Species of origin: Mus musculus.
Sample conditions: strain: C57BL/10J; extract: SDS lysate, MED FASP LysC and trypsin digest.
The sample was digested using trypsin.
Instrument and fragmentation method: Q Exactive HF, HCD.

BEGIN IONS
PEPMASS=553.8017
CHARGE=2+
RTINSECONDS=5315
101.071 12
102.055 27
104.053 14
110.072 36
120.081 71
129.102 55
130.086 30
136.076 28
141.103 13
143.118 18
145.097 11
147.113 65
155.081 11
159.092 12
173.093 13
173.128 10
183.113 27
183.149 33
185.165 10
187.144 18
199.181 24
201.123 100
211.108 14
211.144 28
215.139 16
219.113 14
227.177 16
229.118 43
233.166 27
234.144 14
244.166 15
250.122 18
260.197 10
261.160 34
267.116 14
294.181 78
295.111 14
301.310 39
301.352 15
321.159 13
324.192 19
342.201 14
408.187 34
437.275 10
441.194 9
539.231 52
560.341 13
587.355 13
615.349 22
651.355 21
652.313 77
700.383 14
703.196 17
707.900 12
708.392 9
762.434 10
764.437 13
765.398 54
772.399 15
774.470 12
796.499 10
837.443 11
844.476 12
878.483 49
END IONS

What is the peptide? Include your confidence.
EVLLLMSACK (confidence 0.99)

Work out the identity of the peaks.
147.113 is y1, 250.122 is y2, 321.159 is y3, 408.187 is y4, 539.231 is y5, 652.313 is y6, 765.398 is y7, 878.483 is y8, 229.118 is b2, 342.201 is b3, 129.102 is y1-H2O, 130.086 is y1-NH3, 211.108 is b2-H2O, 324.192 is b3-H2O, 437.275 is b4-H2O, 102.055 is a1, 201.123 is a2, 199.181 is int(LL-CO), 227.177 is int(LL), 104.053 is immonium M

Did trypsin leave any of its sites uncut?
Missed cleavages: none.

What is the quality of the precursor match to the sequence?
From the calculated m/z, 553.8010, an error of +1.2 ppm follows.

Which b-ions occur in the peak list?
b2 and b3.

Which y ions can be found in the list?
y1, y2, y3, y4, y5, y6, y7 and y8.